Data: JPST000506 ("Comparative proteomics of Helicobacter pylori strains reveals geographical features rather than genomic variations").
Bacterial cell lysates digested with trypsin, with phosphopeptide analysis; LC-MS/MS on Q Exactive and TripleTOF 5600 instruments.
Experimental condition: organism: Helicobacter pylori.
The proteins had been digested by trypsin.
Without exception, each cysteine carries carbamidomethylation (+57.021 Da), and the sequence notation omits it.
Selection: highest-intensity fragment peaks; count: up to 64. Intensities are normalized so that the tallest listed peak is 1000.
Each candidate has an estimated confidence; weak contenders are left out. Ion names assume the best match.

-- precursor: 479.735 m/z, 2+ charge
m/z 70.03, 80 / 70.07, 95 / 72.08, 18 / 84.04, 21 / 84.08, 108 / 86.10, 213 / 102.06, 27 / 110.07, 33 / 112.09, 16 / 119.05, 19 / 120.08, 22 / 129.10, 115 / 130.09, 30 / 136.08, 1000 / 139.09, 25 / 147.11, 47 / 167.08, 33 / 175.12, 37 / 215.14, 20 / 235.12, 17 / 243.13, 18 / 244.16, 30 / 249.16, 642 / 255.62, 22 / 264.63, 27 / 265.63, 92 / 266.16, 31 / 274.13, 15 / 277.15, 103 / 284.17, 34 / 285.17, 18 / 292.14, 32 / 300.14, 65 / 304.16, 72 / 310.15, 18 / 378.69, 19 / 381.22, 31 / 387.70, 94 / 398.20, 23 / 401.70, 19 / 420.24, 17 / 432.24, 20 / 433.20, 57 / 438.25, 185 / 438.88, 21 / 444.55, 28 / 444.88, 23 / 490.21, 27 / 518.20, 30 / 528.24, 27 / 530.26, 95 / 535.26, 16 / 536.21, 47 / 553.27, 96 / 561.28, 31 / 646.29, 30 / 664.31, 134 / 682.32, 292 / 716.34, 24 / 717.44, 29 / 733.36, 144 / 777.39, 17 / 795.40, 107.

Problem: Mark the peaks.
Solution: imm P 70.07, imm E-H2O 84.04, imm K-NH3 84.08, imm L/I 86.10, imm E 102.06, imm H 110.07, y(1)-H2O 129.10, y(1)-NH3 130.09, imm Y 136.08, y(1) 147.11, int(LE-CO) 215.14, int(PH) 235.12, int(LE) 243.13, a(2) 249.16, y(2)-H2O 266.16, b(2) 277.15, y(2) 284.17, int(GPH) 292.14, y(3) 381.22, y(7)++ 398.20, y(4)-H2O 420.24, y(4) 438.25, y(5)-H2O 535.26, y(5) 553.27, y(6)-H2O 664.31, y(6) 682.32, y(7)-H2O 777.39, y(7) 795.40

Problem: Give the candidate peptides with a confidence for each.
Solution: YLEDGPHK, 99%

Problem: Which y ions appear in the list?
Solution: y1, y2, y3, y4, y5, y6 and y7.

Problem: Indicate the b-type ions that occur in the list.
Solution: b2.